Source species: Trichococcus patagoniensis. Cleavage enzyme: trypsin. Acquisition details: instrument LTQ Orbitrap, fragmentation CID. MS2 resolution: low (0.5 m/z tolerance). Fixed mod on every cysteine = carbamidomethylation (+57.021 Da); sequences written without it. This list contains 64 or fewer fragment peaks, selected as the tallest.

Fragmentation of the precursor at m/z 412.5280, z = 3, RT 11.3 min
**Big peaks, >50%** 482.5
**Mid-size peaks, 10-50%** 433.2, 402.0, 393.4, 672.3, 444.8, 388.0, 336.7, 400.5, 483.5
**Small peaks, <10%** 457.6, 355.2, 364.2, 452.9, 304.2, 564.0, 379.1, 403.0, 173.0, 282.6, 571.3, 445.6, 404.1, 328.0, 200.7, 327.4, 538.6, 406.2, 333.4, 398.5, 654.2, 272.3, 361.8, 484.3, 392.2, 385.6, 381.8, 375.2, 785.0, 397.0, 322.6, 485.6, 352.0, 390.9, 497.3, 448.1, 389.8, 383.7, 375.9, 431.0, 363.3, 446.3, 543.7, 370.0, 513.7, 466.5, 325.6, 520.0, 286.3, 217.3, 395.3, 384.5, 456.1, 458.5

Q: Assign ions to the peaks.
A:
y4++	282.6
y2+	304.2
b3+	327.4
b6++	336.7
b7-H2O++	393.4
b7++	402.0
y3+	433.2
b5+	571.3
b6+	672.3

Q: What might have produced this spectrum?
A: {"LRGEDTMEER": 0.99}

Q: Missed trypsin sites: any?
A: The peptide has 1, after R2.

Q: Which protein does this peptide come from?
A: Small ribosomal subunit protein uS7 (rpsG, A0A2T5IPA7), residues 110 to 119.

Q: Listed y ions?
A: y2, y3 and y4.